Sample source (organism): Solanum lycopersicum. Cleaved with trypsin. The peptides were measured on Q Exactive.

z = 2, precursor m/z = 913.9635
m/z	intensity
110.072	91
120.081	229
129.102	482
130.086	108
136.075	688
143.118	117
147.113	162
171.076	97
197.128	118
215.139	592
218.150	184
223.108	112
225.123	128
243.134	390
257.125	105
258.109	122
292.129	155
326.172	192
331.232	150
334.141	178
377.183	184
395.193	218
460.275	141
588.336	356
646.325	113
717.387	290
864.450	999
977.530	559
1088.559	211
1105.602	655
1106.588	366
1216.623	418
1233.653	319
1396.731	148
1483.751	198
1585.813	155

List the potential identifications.
#1 ELTSYQQIFEGAELAK 99%

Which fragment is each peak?
864.450 -> y8, 136.075 -> Y immonium, 1105.602 -> y10, 215.139 -> a2, 977.530 -> y9, 129.102 -> y1-H2O, 1216.623 -> y11-NH3, 243.134 -> b2, 588.336 -> y6, 1233.653 -> y11, 717.387 -> y7, 120.081 -> F immonium, 1088.559 -> y10-NH3, 1483.751 -> y13, 326.172 -> b3-H2O, 218.150 -> y2, 334.141 -> int(FEG), 147.113 -> y1, 292.129 -> int(YQ), 331.232 -> y3, 1396.731 -> y12, 460.275 -> y4, 225.123 -> b2-H2O, 258.109 -> int(EGA), 130.086 -> y1-NH3, 257.125 -> int(QQ)

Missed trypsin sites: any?
Zero.

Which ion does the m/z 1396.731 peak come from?
Ion: y12. m/z: 1396.731. Corresponds to the last 12 residues (YQQIFEGAELAK), charge 1+.

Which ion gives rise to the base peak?
What appears at m/z 864.450 is y8, namely the last 8 residues (FEGAELAK), charge 1+.

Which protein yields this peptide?
Uncharacterized protein (LOC101256582, A0A3Q7G0R4), residues 228 to 243.